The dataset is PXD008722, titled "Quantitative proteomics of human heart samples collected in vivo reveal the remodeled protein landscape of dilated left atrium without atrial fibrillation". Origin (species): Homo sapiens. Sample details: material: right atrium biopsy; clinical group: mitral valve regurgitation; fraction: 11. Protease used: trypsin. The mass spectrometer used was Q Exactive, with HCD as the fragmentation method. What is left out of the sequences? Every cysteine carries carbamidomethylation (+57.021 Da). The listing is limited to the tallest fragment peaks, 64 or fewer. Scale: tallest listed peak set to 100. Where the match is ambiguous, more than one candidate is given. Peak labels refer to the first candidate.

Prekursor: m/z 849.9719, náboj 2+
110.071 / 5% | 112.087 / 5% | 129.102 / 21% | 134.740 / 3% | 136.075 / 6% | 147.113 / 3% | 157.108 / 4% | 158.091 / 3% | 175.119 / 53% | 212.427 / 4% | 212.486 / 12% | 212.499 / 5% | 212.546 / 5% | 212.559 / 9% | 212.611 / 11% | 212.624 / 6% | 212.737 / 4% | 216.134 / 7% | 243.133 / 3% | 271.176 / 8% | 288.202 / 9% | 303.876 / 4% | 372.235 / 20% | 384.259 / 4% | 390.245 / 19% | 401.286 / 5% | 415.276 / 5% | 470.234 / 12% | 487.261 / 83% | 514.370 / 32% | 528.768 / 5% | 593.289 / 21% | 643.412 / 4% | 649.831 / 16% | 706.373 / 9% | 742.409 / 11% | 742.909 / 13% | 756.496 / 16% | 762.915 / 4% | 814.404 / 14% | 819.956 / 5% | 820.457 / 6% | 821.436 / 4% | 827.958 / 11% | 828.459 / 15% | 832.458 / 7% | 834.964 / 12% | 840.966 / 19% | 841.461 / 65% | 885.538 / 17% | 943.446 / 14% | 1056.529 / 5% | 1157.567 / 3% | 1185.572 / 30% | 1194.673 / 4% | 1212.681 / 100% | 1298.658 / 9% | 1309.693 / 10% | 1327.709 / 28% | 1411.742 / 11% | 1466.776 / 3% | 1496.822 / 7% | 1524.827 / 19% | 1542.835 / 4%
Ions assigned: 175.119 (y1), 288.202 (y2), 401.286 (y3), 514.370 (y4), 643.412 (y5), 756.496 (y6), 885.538 (y7), 1212.681 (y10), 1327.709 (y11), 742.409 (y12++), 216.134 (b2), 372.235 (b3), 487.261 (b4), 814.404 (b7), 943.446 (b8), 1056.529 (b9), 528.768 (b9++), 1185.572 (b10), 593.289 (b10++), 1298.658 (b11), 649.831 (b11++), 1411.742 (b12), 706.373 (b12++), 1524.827 (b13), 762.915 (b13++), 157.108 (y1-H2O), 158.091 (y1-NH3), 271.176 (y2-NH3), 384.259 (y3-NH3), 1194.673 (y10-H2O), 1309.693 (y11-H2O), 1466.776 (y12-NH3), 470.234 (b4-NH3), 1496.822 (a13), 840.966 (precursor-H2O++), 841.461 (precursor-NH3++), 243.133 (int EI), 112.087 (imm R-NH3), 742.909 (y12++ isotope)
Interpretation: SKRDPTEEIEILLR
Certainty: 0.99
Theoretical neutral mass: 1697.9312 Da
Backbone bonds with an ion: 10 of 13
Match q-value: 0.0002
From protein: Ribosomal protein S6 kinase alpha-3 (RPS6KA3, P51812)
Location: 456-469
Protein's organism: Homo sapiens
Observed mass: 1697.929 Da
Stretches of unproven order: S1-K2, P5-E7